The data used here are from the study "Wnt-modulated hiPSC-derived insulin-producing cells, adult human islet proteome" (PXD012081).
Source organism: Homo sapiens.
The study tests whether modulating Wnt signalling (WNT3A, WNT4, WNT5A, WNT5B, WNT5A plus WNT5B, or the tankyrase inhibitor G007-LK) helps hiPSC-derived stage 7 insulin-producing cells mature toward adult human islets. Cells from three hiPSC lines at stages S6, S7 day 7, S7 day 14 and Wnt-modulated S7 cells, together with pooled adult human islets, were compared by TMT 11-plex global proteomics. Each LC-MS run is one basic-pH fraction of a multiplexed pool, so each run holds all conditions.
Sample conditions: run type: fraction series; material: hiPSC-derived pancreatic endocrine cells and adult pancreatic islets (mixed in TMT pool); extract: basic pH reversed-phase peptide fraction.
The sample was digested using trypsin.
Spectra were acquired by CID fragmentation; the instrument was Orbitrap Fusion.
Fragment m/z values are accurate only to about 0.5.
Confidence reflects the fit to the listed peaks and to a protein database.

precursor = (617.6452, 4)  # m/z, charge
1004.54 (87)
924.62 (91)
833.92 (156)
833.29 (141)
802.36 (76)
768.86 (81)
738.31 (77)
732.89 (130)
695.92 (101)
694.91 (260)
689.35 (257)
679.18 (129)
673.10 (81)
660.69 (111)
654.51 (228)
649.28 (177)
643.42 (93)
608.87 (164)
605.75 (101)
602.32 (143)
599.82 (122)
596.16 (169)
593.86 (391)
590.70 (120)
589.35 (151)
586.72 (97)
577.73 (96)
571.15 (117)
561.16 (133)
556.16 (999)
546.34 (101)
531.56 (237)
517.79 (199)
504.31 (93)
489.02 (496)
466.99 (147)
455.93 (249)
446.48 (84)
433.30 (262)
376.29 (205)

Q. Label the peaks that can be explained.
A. 556.16 b9^3; 489.02 y4; 593.86 b10^3; 689.35 y6; 608.87 y11^2; 833.92 b9^2; 602.32 y5; 660.69 b12^3; 1004.54 y9; 802.36 y7

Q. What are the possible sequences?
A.
1. [TMT6plex]-K[TMT6plex]K[TMT6plex]PLPLVSDLSLVQSR 99%

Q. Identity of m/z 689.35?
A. m/z 689.35 represents y6, namely the last 6 residues (SLVQSR), charge 1+.

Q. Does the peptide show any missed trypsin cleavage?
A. 1 altogether: after K1.

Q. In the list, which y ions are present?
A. y4, y5, y6, y7, y9 and y11.

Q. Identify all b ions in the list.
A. b9, b10 and b12.